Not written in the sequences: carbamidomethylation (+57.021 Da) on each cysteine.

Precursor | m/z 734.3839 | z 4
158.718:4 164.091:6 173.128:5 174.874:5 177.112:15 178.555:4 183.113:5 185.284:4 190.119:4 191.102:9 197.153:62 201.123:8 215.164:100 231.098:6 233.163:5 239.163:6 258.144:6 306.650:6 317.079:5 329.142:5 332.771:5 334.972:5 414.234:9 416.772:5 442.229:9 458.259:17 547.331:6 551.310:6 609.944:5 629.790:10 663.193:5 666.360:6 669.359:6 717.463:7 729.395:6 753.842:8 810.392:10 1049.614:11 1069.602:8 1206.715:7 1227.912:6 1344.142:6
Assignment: LSTVANRIVDVFLTFSSGNHTSADNLR
P(correct): 60%
Precursor neutral mass: 2933.506 Da
Ions assigned: 629.790 (y12++) | 753.842 (y14++) | 810.392 (y15++) | 201.123 (b2) | 1069.602 (b10) | 183.113 (b2-H2O) | 173.128 (a2)

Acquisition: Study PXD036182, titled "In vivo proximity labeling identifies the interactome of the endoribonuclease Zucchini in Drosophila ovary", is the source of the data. The sample was obtained from Drosophila melanogaster. Sample conditions: material: ovary; extract: streptavidin-enriched biotinylated peptides. The sample was digested using trypsin. Precursors were fragmented using HCD; instrument: Orbitrap Eclipse.